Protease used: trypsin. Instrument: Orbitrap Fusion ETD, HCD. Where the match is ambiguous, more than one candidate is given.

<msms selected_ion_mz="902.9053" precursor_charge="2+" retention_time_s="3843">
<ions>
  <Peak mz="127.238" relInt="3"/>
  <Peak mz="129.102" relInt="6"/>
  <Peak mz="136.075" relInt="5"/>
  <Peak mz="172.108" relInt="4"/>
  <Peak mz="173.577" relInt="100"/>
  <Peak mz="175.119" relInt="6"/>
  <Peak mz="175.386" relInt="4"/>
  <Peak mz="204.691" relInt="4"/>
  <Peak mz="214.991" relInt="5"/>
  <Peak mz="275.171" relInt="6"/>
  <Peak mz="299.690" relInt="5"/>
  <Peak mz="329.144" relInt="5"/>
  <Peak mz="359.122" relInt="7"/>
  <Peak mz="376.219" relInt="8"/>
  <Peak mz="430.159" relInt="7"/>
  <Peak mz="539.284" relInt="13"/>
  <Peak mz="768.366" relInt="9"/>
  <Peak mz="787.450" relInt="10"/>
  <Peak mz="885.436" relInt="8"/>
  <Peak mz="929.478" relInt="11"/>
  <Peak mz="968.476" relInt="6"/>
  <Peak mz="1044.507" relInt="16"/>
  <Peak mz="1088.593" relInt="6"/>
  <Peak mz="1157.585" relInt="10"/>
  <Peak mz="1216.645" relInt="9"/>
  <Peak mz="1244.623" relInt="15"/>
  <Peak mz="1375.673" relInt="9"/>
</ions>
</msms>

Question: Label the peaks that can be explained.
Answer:
mz,ion
275.171,y3
376.219,y4
539.284,y5
929.478,y9
1044.507,y10
1157.585,y11
1244.623,y12
1375.673,y13
359.122,b4
430.159,b5
129.102,y1-H2O
136.075,immonium Y

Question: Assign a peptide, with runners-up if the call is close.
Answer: GDADAMSLDGGYIYTAGK
Confidence: firm, 99%

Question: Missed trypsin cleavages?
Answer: It has none.

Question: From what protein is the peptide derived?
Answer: Lactotransferrin (Ltf, P08071), residues 405 to 422.

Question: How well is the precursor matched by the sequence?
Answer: Since the calculated m/z is 902.9065, the error works out to -1.4 ppm.

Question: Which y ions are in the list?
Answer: y3, y4, y5, y9, y10, y11, y12 and y13.